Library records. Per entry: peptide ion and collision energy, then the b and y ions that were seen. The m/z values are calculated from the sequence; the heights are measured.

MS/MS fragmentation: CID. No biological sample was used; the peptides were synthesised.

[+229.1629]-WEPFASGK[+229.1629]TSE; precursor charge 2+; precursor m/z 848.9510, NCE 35
[
416.250, 0.210 "b1"
545.292, 0.590 "b2"
576.809, 0.010 "y9^2"
642.345, 0.030 "b3"
681.385, 0.160 "b8^2"
693.398, 0.030 "y4"
731.908, 0.140 "b9^2"
750.419, 0.090 "y5"
775.424, 0.120 "b10^2"
789.413, 0.100 "b4"
837.452, 0.080 "y6"
860.450, 0.050 "b5"
908.489, 0.110 "y7"
947.482, 0.040 "b6"
1004.504, 0.020 "b7"
1055.557, 0.050 "y8"
1152.610, 1.000 "y9"
1281.652, 0.170 "y10"
]

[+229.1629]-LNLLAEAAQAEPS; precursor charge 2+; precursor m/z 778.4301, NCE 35
[
332.145, 0.040 "y3"
343.254, 0.010 "b1"
403.182, 0.020 "y4"
531.241, 0.040 "y5"
570.381, 0.020 "b3"
602.278, 0.030 "y6"
673.315, 0.050 "y7"
683.465, 0.100 "b4"
754.502, 0.090 "b5"
802.358, 0.020 "y8"
873.395, 0.020 "y9"
883.545, 0.170 "b6"
954.582, 0.140 "b7"
1025.619, 0.240 "b8"
1153.678, 0.140 "b9"
1224.715, 0.150 "b10"
1353.758, 1.000 "b11"
]

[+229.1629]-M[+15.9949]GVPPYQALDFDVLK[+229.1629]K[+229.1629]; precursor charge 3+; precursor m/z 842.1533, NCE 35
[
367.270, 0.010 "y2^2"
376.276, 0.090 "y1"
377.206, 0.030 "b1"
423.812, 0.020 "y3^2"
434.227, 0.030 "b2"
473.347, 0.310 "y4^2"
530.860, 0.020 "y5^2"
533.295, 0.270 "b3"
604.394, 0.240 "y6^2"
661.908, 0.040 "y7^2"
718.450, 0.030 "y8^2"
733.534, 0.050 "y2"
753.968, 0.030 "y9^2"
817.998, 0.030 "y10^2"
846.618, 0.040 "y3"
890.464, 0.020 "b6"
945.686, 0.030 "y4"
948.056, 0.030 "y12^2"
996.582, 1.000 "y13^2"
1018.523, 0.020 "b7"
1046.116, 0.020 "y14^2"
1060.713, 0.030 "y5"
1075.092, 0.100 "b15^2"
1089.560, 0.010 "b8"
1202.644, 0.010 "b9"
1207.781, 0.030 "y6"
1317.671, 0.070 "b10"
1322.808, 0.040 "y7"
1435.892, 0.010 "y8"
1579.766, 0.050 "b12"
]

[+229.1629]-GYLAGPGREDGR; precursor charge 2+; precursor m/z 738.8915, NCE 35
[
232.140, 0.290 "y2"
287.192, 0.010 "b1"
347.167, 0.060 "y3"
422.207, 0.020 "y8^2"
450.255, 0.050 "b2"
476.210, 0.020 "y4"
501.290, 0.010 "b8^2"
563.339, 0.070 "b3"
565.811, 0.020 "b9^2"
595.799, 0.020 "y11^2"
623.325, 0.170 "b10^2"
632.311, 0.020 "y5"
634.376, 0.110 "b4"
651.836, 0.250 "b11^2"
689.333, 0.020 "y6"
691.398, 0.080 "b5"
786.385, 0.020 "y7"
843.407, 0.030 "y8"
914.444, 0.020 "y9"
1001.573, 0.040 "b8"
1027.528, 0.020 "y10"
1130.616, 0.130 "b9"
1245.642, 1.000 "b10"
1302.664, 0.070 "b11"
]

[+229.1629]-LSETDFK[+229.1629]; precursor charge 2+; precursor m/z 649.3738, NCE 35
[
343.254, 0.210 "b1"
376.276, 0.110 "y1"
430.286, 0.090 "b2"
523.344, 1.000 "y2"
559.329, 0.240 "b3"
638.371, 0.090 "y3"
660.377, 0.050 "b4"
739.419, 0.250 "y4"
775.404, 0.900 "b5"
868.461, 0.090 "y5"
922.472, 0.080 "b6"
955.493, 0.390 "y6"
]

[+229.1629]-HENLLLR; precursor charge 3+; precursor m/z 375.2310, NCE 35
[
175.119, 0.098 "y1"
184.118, 0.073 "b1^2"
201.147, 0.012 "y3^2"
248.639, 0.146 "b2^2"
257.689, 0.049 "y4^2"
288.203, 0.634 "y2"
305.661, 1.000 "b3^2"
362.203, 0.342 "b4^2"
367.229, 0.268 "b1"
379.232, 0.012 "y6^2"
401.287, 0.671 "y3"
418.745, 0.037 "b5^2"
496.272, 0.073 "b2"
514.371, 0.268 "y4"
610.315, 0.122 "b3"
628.414, 0.098 "y5"
723.399, 0.037 "b4"
]

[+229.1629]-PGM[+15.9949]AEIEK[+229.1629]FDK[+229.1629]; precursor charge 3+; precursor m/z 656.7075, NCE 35
[
376.276, 1.000 "y1"
498.318, 0.667 "y4^2"
619.381, 0.667 "y6^2"
638.371, 0.333 "y3"
796.923, 0.667 "b10^2"
]

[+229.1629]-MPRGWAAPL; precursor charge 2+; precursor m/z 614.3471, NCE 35
[
229.155, 0.325 "y2"
300.192, 0.200 "y3"
361.211, 0.125 "b1"
371.229, 0.050 "y4"
385.719, 0.088 "y7^2"
429.236, 0.062 "b5^2"
434.245, 0.038 "y8^2"
458.263, 0.250 "b2"
464.755, 0.200 "b6^2"
500.273, 0.650 "b7^2"
548.800, 1.000 "b8^2"
671.386, 0.025 "b4"
770.431, 0.125 "y7"
857.465, 0.038 "b5"
867.484, 0.238 "y8"
928.502, 0.075 "b6"
999.540, 0.425 "b7"
]

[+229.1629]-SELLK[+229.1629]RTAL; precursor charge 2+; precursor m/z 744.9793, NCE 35
[
230.648, 0.233 "y4^2"
317.202, 0.167 "b1"
409.276, 0.033 "y5^2"
446.245, 0.600 "b2"
460.288, 0.167 "y4"
465.819, 0.133 "y6^2"
515.339, 0.233 "b5^2"
522.361, 0.833 "y7^2"
559.329, 0.333 "b3"
586.882, 0.100 "y8^2"
593.390, 0.633 "b6^2"
643.913, 0.400 "b7^2"
672.413, 0.300 "b4"
679.432, 1.000 "b8^2"
817.546, 0.300 "y5"
930.630, 0.333 "y6"
1029.671, 0.167 "b5"
1043.714, 0.567 "y7"
1172.756, 0.200 "y8"
1286.820, 0.033 "b7"
]

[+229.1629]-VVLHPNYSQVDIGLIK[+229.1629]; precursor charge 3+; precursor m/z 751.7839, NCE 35
[
329.239, 0.030 "b1"
330.236, 0.010 "y4^2"
339.729, 0.020 "b4^2"
376.276, 0.400 "y1"
428.307, 0.060 "b2"
444.292, 0.030 "y6^2"
445.276, 0.180 "b6^2"
489.360, 0.410 "y2"
526.808, 0.260 "b7^2"
541.391, 0.190 "b3"
570.324, 0.120 "b8^2"
601.371, 0.030 "y9^2"
602.444, 0.230 "y3"
634.353, 0.500 "b9^2"
659.465, 1.000 "y4"
678.450, 0.590 "b4"
683.888, 0.750 "b10^2"
739.924, 0.090 "y11^2"
741.401, 0.660 "b11^2"
772.549, 0.360 "y5"
775.503, 0.060 "b5"
788.451, 0.400 "y12^2"
797.943, 0.910 "b12^2"
826.454, 0.870 "b13^2"
856.980, 0.010 "y13^2"
882.996, 0.700 "b14^2"
887.576, 0.570 "y6"
889.546, 0.080 "b6"
939.538, 0.350 "b15^2"
963.057, 0.020 "y15^2"
986.645, 0.230 "y7"
1052.609, 0.030 "b7"
1114.703, 0.080 "y8"
1139.641, 0.020 "b8"
1201.735, 0.120 "y9"
1364.799, 0.040 "y10"
1366.768, 0.020 "b10"
]

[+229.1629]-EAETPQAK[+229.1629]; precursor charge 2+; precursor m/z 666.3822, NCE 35
[
359.213, 0.360 "b1"
376.276, 0.250 "y1"
387.240, 0.090 "y5^2"
430.250, 0.190 "b2"
447.313, 0.250 "y2"
451.761, 0.040 "y6^2"
487.279, 0.050 "y7^2"
559.292, 1.000 "b3"
575.371, 0.070 "y3"
660.340, 0.670 "b4"
672.424, 0.490 "y4"
773.472, 0.510 "y5"
885.452, 0.340 "b6"
902.514, 0.330 "y6"
956.489, 0.250 "b7"
973.552, 0.650 "y7"
]

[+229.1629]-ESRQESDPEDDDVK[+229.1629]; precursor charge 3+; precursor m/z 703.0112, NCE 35
[
359.213, 0.020 "b1"
376.276, 0.040 "y1"
430.227, 0.030 "b5^2"
473.743, 0.010 "b6^2"
475.344, 0.120 "y2"
523.764, 0.020 "y7^2"
531.257, 1.000 "b7^2"
590.371, 0.070 "y3"
602.346, 0.010 "b3"
644.304, 0.040 "b9^2"
705.398, 0.010 "y4"
759.331, 0.070 "b11^2"
816.845, 0.140 "b12^2"
820.425, 0.030 "y5"
866.379, 0.010 "b13^2"
874.910, 0.020 "y13^2"
1046.520, 0.380 "y7"
1061.506, 0.040 "b7"
]

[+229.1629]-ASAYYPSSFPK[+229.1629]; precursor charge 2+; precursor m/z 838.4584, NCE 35
[
301.207, 0.070 "b1"
376.276, 0.090 "y1"
388.239, 0.120 "b2"
459.276, 0.260 "b3"
473.328, 0.670 "y2"
620.397, 0.100 "y3"
622.340, 0.630 "b4"
707.429, 0.090 "y4"
785.403, 0.820 "b5"
794.461, 0.070 "y5"
882.456, 0.020 "b6"
891.514, 1.000 "y6"
969.488, 0.050 "b7"
1054.577, 0.300 "y7"
1056.520, 0.110 "b8"
1203.588, 0.180 "b9"
1217.640, 0.130 "y8"
1288.677, 0.050 "y9"
1375.710, 0.080 "y10"
]

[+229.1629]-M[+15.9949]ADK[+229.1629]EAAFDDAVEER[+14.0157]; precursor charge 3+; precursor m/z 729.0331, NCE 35
[
318.177, 0.330 "y2"
377.206, 0.020 "b1"
447.220, 0.020 "y3"
460.767, 0.020 "b4^2"
525.289, 0.140 "b5^2"
546.288, 0.020 "y4"
560.807, 0.100 "b6^2"
563.270, 0.200 "b3"
596.326, 0.130 "b7^2"
617.325, 0.400 "y5"
669.860, 0.040 "b8^2"
732.352, 0.040 "y6"
784.887, 0.500 "b10^2"
811.915, 1.000 "y12^2"
820.406, 0.060 "b11^2"
847.379, 0.060 "y7"
869.428, 0.130 "y13^2"
904.947, 0.100 "y14^2"
920.528, 0.040 "b4"
934.461, 0.610 "b13^2"
994.448, 0.090 "y8"
998.982, 0.290 "b14^2"
1065.485, 0.060 "y9"
1136.522, 0.090 "y10"
1265.564, 0.010 "y11"
]